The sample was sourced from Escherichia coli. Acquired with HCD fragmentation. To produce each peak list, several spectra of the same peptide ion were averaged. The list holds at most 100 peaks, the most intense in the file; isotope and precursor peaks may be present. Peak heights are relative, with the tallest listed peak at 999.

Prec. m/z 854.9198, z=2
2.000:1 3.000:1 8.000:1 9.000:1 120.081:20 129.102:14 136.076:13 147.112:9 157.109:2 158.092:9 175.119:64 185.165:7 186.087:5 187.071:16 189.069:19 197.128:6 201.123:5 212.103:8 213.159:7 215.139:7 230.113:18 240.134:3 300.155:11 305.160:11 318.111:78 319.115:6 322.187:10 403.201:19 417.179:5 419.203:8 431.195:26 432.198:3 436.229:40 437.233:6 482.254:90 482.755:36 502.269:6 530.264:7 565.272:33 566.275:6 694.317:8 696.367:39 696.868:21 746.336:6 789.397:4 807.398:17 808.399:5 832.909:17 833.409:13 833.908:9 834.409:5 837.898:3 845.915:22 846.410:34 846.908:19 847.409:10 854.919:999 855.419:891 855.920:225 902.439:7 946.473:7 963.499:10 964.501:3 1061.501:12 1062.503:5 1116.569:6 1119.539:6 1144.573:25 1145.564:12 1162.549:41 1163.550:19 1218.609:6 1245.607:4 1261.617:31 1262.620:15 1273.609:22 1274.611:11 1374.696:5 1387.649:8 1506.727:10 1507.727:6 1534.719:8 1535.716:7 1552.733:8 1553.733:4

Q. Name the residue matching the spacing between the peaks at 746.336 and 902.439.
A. Gap: 156.103 | Match: arginine (R) | Residue mass: 156.101

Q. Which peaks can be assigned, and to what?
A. [(120.081, "immonium F"), (157.109, "y1-H2O"), (158.092, "y1-NH3"), (175.119, "y1"), (185.165, "internal-IV-CO"), (187.071, "internal-GE"), (189.069, "b2"), (201.123, "internal-VT"), (213.159, "internal-IV"), (300.155, "internal-GEI"), (305.160, "y2-NH3"), (318.111, "b3"), (319.115, "b3 M+1"), (322.187, "y2"), (403.201, "a4"), (419.203, "y3-NH3"), (431.195, "b4"), (432.198, "b4 M+1"), (436.229, "y3"), (437.233, "y3 M+1"), (482.254, "y7^2"), (482.755, "y7^2 M+1"), (502.269, "a5"), (530.264, "b5"), (565.272, "y4"), (566.275, "y4 M+1"), (694.317, "y5"), (696.367, "y11^2"), (696.868, "y11^2 M+1"), (746.336, "b7"), (789.397, "y13^2"), (807.398, "y6"), (808.399, "y6 M+1"), (845.915, "precursor-H2O^2"), (846.410, "precursor-NH3^2"), (846.908, "precursor-NH3^2 M+1"), (847.409, "precursor-NH3^2 M+2"), (854.919, "precursor^2"), (855.419, "precursor^2 M+1"), (855.920, "precursor^2 M+2"), (902.439, "b8"), (946.473, "y7-NH3"), (963.499, "y7"), (964.501, "y7 M+1"), (1061.501, "y8-NH3"), (1062.503, "y8-NH3 M+1"), (1116.569, "a10"), (1144.573, "b10"), (1145.564, "b10 M+1"), (1162.549, "y9-NH3"), (1163.550, "y9-NH3 M+1"), (1245.607, "a11"), (1261.617, "y10-NH3"), (1262.620, "y10-NH3 M+1"), (1273.609, "b11"), (1274.611, "b11 M+1"), (1374.696, "y11-NH3"), (1387.649, "b12"), (1506.727, "a13"), (1507.727, "a13 M+1"), (1534.719, "b13"), (1535.716, "b13 M+1")]

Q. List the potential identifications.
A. MGEIVTDRLEENFR
How sure: very strong, 99%

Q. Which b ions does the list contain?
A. b2, b3, b4, b5, b7, b8, b10, b11, b12 and b13.

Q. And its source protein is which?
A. DNA topoisomerase 1 (topA, P06612), residues 522 to 535.

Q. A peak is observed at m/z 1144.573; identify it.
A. The peak at m/z 1144.573 belongs to b10, i.e. the first 10 residues (MGEIVTDRLE), charge 1+.

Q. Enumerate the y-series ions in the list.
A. y1, y2, y3, y4, y5, y6, y7, y11 and y13.